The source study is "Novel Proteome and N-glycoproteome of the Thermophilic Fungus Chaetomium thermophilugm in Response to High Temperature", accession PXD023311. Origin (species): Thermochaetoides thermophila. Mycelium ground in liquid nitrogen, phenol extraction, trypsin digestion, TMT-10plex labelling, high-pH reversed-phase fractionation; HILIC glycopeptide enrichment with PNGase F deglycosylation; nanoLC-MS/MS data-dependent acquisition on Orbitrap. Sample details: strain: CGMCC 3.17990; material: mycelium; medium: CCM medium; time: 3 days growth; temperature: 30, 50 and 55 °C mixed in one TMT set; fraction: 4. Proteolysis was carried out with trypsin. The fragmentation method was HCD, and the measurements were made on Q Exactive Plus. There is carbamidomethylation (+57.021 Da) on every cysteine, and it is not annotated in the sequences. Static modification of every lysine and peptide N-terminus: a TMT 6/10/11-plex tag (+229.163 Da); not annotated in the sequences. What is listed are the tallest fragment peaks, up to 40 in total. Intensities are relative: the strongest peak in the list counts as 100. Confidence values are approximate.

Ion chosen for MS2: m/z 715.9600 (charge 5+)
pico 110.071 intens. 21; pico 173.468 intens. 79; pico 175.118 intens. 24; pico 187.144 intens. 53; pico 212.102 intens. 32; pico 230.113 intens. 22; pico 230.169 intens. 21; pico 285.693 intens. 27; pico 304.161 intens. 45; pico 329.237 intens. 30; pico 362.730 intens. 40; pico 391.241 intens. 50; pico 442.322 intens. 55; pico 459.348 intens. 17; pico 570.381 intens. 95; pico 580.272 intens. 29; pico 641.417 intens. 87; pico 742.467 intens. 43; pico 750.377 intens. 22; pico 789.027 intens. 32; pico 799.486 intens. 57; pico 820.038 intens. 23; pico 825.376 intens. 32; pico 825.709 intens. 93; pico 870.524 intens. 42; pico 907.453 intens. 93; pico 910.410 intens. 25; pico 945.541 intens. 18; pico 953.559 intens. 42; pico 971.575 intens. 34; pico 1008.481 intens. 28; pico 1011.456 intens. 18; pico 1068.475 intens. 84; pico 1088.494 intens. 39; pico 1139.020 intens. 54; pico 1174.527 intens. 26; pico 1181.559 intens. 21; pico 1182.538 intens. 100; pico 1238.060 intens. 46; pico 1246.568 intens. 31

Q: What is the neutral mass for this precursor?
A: Neutral mass = 5 × (m/z − 1.00728) = 3574.764 Da.

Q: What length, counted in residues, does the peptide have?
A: Residues: 30.

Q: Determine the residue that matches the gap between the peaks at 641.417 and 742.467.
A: The gap equals 101.050 and corresponds to threonine (T), which has a residue mass of 101.048.

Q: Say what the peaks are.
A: 175.118 = y1 +R, 304.161 = y2 +E, 580.272 = y4 +FE, 750.377 = y6 +GI, 910.410 = y7 +C, 1011.456 = y8 +T, 1068.475 = y9 +G, 1181.559 = y10 +L, 907.453 = y15(2+), 1008.481 = y17(2+) +SD, 1088.494 = y18(2+) +C, 1139.020 = y19(2+) +T, 1182.538 = y20(2+) +S, 1246.568 = y21(2+) +Q, 329.237 = b1 +V, 442.322 = b2 +I, 570.381 = b3 +Q, 641.417 = b4 +A, 742.467 = b5 +T, 799.486 = b6 +G, 870.524 = b7 +A, 971.575 = b8 +T, 1238.060 = y21-NH3(2+), 953.559 = b8-H2O, 212.102 = internal ATG-H2O, 230.113 = internal ATG, 110.071 = imm. H, 230.169 = cleaved tag

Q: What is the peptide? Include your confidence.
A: VIQATGATIQSTCSDIRPEHLGTCGIFEER (secure)

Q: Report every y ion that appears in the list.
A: y1, y2, y4, y6, y7, y8, y9, y10, y15, y17, y18, y19, y20 and y21.

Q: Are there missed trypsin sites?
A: There are none.

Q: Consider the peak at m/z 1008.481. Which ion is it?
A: The ion y17(2+) accounts for m/z 1008.481: the last 17 residues (SDIRPEHLGTCGIFEER), charge 2+.